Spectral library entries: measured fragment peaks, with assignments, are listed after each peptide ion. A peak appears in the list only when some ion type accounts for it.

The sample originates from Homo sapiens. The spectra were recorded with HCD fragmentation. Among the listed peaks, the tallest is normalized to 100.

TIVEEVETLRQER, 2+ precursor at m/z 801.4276
101.071 4 imm. Q
102.055 4 imm. E
112.087 5 imm. R-NH3
157.108 2 y_1-H2O
158.093 3 y_1-NH3
175.119 39 y_1
185.165 2 int. IV-CO
187.144 100 a_2
201.123 7 int. VE-CO
213.160 2 int. IV
215.139 57 b_2
229.118 17 int. VE
259.092 4 int. EE
296.197 2 b_3-H2O
304.161 2 y_2
314.208 13 b_3
340.151 2 int. VEE-H2O
358.161 11 int. VEE
415.194 2 y_3-NH3
415.255 2 a_4
432.221 7 y_3
443.251 6 b_4
554.284 2 b_5-H2O
571.296 5 y_4-NH3
684.380 4 y_5-NH3
785.429 9 y_6-NH3
914.471 13 y_7-NH3
931.498 3 y_7
1013.539 9 y_8-NH3
1030.567 2 y_8
1142.579 6 y_9-NH3
1159.604 2 y_9
1271.624 9 y_10-NH3
1288.643 2 y_10
1370.691 5 y_11-NH3
1399.744 2 a_12
1427.740 3 b_12
Match confidence: high, 99%

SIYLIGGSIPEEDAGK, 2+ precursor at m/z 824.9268
129.103 13 y_1-H2O
130.087 8 y_1-NH3
136.076 57 imm. Y
147.113 11 y_1
173.129 22 a_2
199.108 3 int. PE-CO
201.124 35 b_2
204.135 7 y_2
227.103 5 int. PE
249.161 21 int. IY-CO
258.146 2 y_3-NH3
275.172 7 y_3
277.155 24 int. IY
315.167 2 int. IGGS
341.219 2 int. LIGG
346.178 10 b_3-H2O
356.146 3 int. PEE
364.187 100 b_3
390.197 7 y_4
390.239 4 int. IYL
449.276 14 a_4
459.261 18 b_4-H2O
471.173 11 int. PEED
477.272 36 b_4
519.238 8 y_5
542.209 5 int. PEEDA
562.358 6 a_5
590.351 5 b_5
727.321 5 y_7-H2O
745.339 89 y_7
815.917 5 precursor-H2O^2
858.427 11 y_8
1002.479 14 y_10
1041.490 2 y_11-H2O
1059.498 77 y_11
1172.580 24 y_12
1285.658 5 y_13
Match confidence: high, 99%